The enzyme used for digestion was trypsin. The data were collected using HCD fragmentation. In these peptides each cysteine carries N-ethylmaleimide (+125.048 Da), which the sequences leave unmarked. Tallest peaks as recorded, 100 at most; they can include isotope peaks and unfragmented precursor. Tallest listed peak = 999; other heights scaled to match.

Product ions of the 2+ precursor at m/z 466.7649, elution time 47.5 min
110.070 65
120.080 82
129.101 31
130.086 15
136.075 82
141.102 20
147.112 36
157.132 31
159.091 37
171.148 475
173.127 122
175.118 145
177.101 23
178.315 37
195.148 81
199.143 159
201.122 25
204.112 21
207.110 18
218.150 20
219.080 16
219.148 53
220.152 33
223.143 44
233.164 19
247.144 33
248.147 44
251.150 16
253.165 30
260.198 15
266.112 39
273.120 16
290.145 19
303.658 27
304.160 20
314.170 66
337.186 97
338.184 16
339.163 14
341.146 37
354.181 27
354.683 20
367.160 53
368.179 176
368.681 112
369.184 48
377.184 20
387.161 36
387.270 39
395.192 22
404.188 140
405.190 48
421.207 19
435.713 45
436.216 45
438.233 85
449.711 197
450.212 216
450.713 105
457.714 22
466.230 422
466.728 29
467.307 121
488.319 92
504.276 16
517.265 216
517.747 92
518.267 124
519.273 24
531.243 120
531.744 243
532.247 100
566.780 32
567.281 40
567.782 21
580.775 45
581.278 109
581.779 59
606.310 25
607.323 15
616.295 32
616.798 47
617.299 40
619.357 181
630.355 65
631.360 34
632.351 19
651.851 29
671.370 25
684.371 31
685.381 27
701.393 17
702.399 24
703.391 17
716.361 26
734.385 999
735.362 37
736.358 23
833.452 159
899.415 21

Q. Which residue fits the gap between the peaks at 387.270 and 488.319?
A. Gap of 101.049 observed, consistent with residue mass 101.048 for threonine (T).

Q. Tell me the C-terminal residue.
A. R, that is, arginine.

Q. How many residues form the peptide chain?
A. Residue count: 8.

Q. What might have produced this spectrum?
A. VVDMTIVR (firm, 99%)

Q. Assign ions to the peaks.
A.
y1+	175.118
y3+	387.270
y4+	488.319
y5+	619.357
y6+	734.385
y7+	833.452
b2+	199.143
b3+	314.170
a2+	171.148

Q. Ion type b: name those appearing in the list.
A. b2 and b3.

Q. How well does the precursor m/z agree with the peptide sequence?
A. Theoretical m/z 466.7653; mass error -0.9 ppm.

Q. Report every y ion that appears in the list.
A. y1, y3, y4, y5, y6 and y7.